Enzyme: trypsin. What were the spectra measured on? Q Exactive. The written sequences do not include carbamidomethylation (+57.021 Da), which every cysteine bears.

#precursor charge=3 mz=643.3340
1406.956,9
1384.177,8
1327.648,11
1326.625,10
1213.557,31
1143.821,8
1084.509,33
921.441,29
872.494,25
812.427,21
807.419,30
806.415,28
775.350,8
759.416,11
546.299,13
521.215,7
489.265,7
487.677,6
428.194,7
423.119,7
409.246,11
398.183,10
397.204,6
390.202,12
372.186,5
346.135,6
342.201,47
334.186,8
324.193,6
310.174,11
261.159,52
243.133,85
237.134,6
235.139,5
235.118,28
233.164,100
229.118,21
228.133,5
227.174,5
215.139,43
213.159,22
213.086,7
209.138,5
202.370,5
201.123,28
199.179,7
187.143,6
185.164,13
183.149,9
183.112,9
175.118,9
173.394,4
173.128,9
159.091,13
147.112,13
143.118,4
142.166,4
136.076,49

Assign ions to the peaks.
mz,ion
147.112,y(1)+
310.174,y(2)+
409.246,y(3)+
546.299,y(4)+
806.415,y(6)+
921.441,y(7)+
1084.509,y(8)+
1213.557,y(9)+
1326.625,y(10)+
261.159,b(2)+
233.164,a(2)+
334.186,int. PHV
342.201,int. IEV
390.202,int. FIE
398.183,int. YPH
489.265,int. FIEV
136.076,immonium Y

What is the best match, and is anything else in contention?
  IFIEVLEYDYPHVYK [near certain, 99%]

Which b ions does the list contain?
b2.